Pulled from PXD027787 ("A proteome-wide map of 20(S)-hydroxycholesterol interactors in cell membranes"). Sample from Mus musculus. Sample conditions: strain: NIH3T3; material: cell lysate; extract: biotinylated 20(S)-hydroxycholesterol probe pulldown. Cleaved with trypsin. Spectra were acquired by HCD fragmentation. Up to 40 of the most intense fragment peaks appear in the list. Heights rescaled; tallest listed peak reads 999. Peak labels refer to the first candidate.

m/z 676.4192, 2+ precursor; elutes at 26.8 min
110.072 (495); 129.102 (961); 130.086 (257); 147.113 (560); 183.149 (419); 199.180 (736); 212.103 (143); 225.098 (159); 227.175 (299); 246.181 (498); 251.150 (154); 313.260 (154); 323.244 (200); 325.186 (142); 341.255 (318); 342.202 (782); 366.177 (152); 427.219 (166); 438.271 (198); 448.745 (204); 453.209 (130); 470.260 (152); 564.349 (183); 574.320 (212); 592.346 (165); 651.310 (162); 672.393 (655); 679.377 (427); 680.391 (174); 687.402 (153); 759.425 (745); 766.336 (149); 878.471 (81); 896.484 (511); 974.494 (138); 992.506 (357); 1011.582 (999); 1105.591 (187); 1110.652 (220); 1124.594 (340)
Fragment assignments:
147.113	y1 +K
574.320	y5
687.402	y6 +L
1011.582	y9 +PNI
1110.652	y10 +V
341.255	b3 +KIV
129.102	y1-H2O
130.086	y1-NH3
323.244	b3-H2O
313.260	a3
325.186	PNI internal
438.271	PNIL internal
Rank 1: KIVPNILLEQGK
Probability: 90%
Other possibilities: nothing close
Mods: none
Theoretical neutral mass: 1350.8235 Da
Precursor mass error: +0.3 ppm
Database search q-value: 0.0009
Protein's organism: Mus musculus
Precursor neutral mass: 1350.824 Da
Peptide ends: one end was not made by the enzyme
Residues the ladder does not order: K1-I2, P4-I6, L8-G11